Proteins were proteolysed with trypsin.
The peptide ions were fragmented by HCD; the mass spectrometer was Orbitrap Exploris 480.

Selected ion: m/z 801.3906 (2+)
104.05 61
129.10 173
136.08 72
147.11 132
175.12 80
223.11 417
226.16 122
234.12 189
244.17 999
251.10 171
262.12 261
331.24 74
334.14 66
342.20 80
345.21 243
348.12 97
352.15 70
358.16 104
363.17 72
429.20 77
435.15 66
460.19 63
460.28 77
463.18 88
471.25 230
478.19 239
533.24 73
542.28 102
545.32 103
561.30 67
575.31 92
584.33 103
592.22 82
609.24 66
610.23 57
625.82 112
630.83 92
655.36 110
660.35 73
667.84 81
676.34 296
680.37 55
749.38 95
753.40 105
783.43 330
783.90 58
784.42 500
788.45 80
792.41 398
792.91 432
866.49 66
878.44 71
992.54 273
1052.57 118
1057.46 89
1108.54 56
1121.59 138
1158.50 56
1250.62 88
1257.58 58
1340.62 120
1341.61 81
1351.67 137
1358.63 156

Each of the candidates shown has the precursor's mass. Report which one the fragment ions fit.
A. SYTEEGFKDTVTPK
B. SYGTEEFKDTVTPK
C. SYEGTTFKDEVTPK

A - SYTEEGFKDTVTPK. Per candidate, the matched b and y ions number 20 for A, 13 for B and 9 for C.

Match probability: 99%
Fragment ions:
y1-18 129.10
immonium Y 136.08
y1 147.11
a2 223.11
y2-18 226.16
y2 244.17
b2 251.10
b3-18 334.14
y3 345.21
b3 352.15
b4-18 463.18
y5 545.32
y10^2 561.30
b5-18 592.22
b5 610.23
y11^2 625.82
y6 660.35
y12^2 676.34
y7 788.45
y9 992.54
b9 1057.46
y10 1121.59
b10 1158.50
y11 1250.62
b11 1257.58
b12-18 1340.62
b12-17 1341.61
y12 1351.67
b12 1358.63